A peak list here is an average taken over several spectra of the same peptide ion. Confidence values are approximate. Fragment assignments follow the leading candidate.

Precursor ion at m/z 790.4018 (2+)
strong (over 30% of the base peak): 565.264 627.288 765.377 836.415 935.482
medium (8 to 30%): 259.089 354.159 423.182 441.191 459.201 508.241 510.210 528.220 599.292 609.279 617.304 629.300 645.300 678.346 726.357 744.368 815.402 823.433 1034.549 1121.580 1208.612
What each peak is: 508.241 (y(4)) | 565.264 (y(5)) | 678.346 (y(6)) | 765.377 (y(7)) | 836.415 (y(8)) | 935.482 (y(9)) | 1034.549 (y(10)) | 1121.580 (y(11)) | 1208.612 (y(12)) | 259.089 (b(2)) | 459.201 (b(4)) | 645.300 (b(6)) | 744.368 (b(7)) | 815.402 (b(8)) | 354.159 (b(3)-H2O) | 441.191 (b(4)-H2O) | 528.220 (b(5)-H2O) | 627.288 (b(6)-H2O) | 726.357 (b(7)-H2O) | 617.304 (a(6))
Best candidate: EELSSVVASLGGFER - 99%
Modified residues: none | Chemical formula: C68H110N18O25 | Calculated monoisotopic mass: 1578.7890 Da | Matched intensity: 88% | Bonds covered: 10 of 14 | Order not shown by the fragments: G12-R15

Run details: Organism of origin: Zea mays. Fragmentation | CID.